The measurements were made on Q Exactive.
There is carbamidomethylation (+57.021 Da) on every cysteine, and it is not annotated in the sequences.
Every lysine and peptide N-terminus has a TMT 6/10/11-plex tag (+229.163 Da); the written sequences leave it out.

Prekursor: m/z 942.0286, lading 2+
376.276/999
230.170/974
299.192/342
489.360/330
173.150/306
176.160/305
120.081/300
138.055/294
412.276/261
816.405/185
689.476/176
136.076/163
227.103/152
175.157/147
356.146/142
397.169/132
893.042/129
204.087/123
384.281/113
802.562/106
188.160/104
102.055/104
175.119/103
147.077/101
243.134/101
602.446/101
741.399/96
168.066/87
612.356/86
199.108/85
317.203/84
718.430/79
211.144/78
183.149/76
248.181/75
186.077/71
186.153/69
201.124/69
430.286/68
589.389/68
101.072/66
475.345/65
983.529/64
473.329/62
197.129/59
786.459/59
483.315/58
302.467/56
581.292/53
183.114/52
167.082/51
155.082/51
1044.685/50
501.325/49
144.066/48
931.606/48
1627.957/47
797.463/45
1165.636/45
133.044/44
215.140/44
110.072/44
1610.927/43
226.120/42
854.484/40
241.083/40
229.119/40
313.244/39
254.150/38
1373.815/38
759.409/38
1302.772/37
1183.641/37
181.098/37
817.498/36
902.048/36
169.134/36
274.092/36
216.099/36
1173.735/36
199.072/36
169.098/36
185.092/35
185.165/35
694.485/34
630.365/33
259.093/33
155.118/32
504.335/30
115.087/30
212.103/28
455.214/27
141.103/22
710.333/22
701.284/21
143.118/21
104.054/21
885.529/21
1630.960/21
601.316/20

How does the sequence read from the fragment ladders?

Charge 2+ and m/z 942.0286 put the neutral mass of the precursor at 1882.043 Da.

Beginning at water plus a proton (19.018), read the y ions from the C-terminus:
y1 376.276: +357.258 = K(+229.16)
y2 489.360: +113.084 = L/I
y3 602.446: +113.086 = L/I
y4 689.476: +87.030 = S
y5 802.562: +113.086 = L/I
y6 931.606: +129.044 = E
y7 1044.685: +113.079 = L/I
y8 1173.735: +129.050 = E
y9 1302.772: +129.037 = E
y10 1373.815: +71.043 = A
From the last y ion to the whole peptide (MH+): 509.23 = a gap, left open

The b ladder begins at 1.007 (a proton) and is read from the N-terminus:
b1 397.169: +396.162 = S(+79.97) with the terminal +229.16
b3 581.292: +184.123 = perhaps A + L/I (order unknown)
b4 710.333: +129.041 = E

Across the two ladders, b 397.169 to the complement of y 1373.815: 113.07 = L/I

S[+79.9663]IAEELELSILK, calculated mass 1882.047 Da, is the peptide that was matched. These steps cannot tell L from I.

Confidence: high
What each peak is: 102.055 -> immonium E, 230.170 -> intact tag, 376.276 -> y1, 397.169 -> b1, 412.276 -> b2-H3PO4, 483.315 -> b3-H3PO4, 489.360 -> y2, 581.292 -> b3, 602.446 -> y3, 612.356 -> b4-H3PO4, 689.476 -> y4, 710.333 -> b4, 741.399 -> b5-H3PO4, 802.562 -> y5, 854.484 -> b6-H3PO4, 893.042 -> prec-H3PO4 2+, 931.606 -> y6, 983.529 -> b7-H3PO4, 1044.685 -> y7, 1173.735 -> y8, 1183.641 -> b9-H3PO4, 1302.772 -> y9, 1373.815 -> y10